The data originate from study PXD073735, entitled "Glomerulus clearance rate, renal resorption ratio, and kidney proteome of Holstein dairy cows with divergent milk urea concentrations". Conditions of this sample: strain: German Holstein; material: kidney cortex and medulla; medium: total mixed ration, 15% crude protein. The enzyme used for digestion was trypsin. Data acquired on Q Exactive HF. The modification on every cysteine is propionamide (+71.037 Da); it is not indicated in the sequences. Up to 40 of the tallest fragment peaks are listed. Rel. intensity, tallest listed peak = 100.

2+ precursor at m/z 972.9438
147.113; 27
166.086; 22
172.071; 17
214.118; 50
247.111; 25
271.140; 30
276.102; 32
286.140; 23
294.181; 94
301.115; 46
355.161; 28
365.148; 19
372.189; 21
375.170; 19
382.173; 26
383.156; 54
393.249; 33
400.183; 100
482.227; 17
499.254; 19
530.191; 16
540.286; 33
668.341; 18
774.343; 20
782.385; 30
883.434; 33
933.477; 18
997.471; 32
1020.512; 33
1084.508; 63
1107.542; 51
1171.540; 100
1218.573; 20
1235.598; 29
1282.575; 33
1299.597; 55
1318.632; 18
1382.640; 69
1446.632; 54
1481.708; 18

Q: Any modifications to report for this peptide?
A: Reportable modification: yes; oxidation on M6 and oxidation on M14.

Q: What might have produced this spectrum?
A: VNGEVM(+15.99)QSSNTNQM(+15.99)VFK
Conf.: high
Also possible: none

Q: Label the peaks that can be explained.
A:
  147.113 y1
  172.071 int. NG
  214.118 b2
  247.111 int. VM(+15.99)
  271.140 b3
  276.102 int. M(+15.99)Q
  286.140 int. GEV
  294.181 y2
  301.115 int. NGE
  372.189 a4
  375.170 int. VM(+15.99)Q
  382.173 b4-H2O
  383.156 b4-NH3
  393.249 y3
  400.183 b4
  482.227 b5-NH3
  499.254 b5
  540.286 y4
  668.341 y5
  774.343 b7
  782.385 y6
  883.434 y7
  933.477 y8-CH4SO
  997.471 y8
  1020.512 y9-CH4SO
  1084.508 y9
  1107.542 y10-CH4SO
  1171.540 y10
  1235.598 y11-CH4SO
  1282.575 y11-NH3
  1299.597 y11
  1382.640 y12-CH4SO
  1446.632 y12
  1481.708 y13-CH4SO

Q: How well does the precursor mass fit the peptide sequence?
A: m/z calculated: 972.9431. Resulting error: +0.7 ppm.

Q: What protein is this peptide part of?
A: Oxaloacetate tautomerase FAHD2A, mitochondrial (FAHD2A, F1MLX0), residues 239 to 255.

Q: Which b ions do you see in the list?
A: b2, b3, b4, b5 and b7.

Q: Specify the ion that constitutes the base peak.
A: The ion observed at m/z 1171.540 is y10. It represents the last 10 residues (SSNTNQMVFK), charge 1+.